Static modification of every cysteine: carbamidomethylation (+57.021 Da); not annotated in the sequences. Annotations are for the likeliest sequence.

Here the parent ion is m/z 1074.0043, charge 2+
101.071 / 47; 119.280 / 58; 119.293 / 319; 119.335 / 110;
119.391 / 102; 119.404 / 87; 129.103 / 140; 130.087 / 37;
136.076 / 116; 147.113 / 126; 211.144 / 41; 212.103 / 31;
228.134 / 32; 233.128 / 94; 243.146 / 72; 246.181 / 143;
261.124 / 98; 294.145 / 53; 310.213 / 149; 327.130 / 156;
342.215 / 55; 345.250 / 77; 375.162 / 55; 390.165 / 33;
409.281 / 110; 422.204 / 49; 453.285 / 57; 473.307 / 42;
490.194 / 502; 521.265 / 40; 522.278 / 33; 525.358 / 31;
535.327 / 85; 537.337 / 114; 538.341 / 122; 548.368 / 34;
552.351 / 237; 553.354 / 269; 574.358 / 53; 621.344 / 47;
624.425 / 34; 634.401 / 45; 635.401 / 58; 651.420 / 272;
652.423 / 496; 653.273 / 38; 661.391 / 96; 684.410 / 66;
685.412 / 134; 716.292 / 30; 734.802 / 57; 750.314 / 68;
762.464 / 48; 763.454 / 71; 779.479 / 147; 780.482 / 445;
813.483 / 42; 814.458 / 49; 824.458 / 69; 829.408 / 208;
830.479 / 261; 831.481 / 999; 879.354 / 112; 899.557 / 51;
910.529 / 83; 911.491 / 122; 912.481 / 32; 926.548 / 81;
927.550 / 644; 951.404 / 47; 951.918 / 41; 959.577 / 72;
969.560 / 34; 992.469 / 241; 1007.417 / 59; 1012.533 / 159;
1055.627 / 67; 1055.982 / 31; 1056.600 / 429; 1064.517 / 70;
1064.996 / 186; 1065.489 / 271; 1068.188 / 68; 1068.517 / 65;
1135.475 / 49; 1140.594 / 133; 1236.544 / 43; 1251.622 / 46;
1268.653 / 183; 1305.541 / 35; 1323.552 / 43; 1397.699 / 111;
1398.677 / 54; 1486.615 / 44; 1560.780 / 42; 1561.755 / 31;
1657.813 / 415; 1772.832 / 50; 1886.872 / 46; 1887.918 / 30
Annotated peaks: Imm-Q (101.071), y(1)-18 (129.103), y(1)-17 (130.087), Imm-Y (136.076), y(1) (147.113), a(2) (233.128), y(2) (246.181), b(2) (261.124), int. PND (327.130), y(3) (345.250), b(3) (375.162), int. PYE (390.165), y(4) (473.307), b(4) (490.194), y(5) (574.358), y(6) (661.391), int. PNDPYE (716.292), b(6) (750.314), y(7) (824.458), y(14)^2 (829.408), b(7) (879.354), y(8) (911.491), y(17)^2 (992.469), b(8) (1007.417), y(9) (1012.533), prec-18^2 (1064.996), prec-17^2 (1065.489), b(9) (1135.475), y(10) (1140.594), y(11)-17 (1251.622), y(11) (1268.653), b(11)-18 (1305.541), b(11) (1323.552), y(12) (1397.699), b(12) (1486.615), y(14) (1657.813), y(15) (1772.832), y(16) (1886.872)
Candidate peptides:
1. YPNDPYEQQTSYSTQVVK (99%)
Formula: C95H139N23O34; Theoretical neutral mass: 2145.9855 Da; Mass error: +4.0 ppm; Backbone bonds with an ion: 16 of 17; Measured neutral mass: 2145.994 Da; Stretches of unproven order: P5-Y6

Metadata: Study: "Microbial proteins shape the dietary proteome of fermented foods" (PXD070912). Sample details: material: tempeh; extract: SDS lysate, S-Trap tryptic peptides. The sample was digested using trypsin. Note that the data were acquired on Orbitrap Exploris 480 with HCD fragmentation.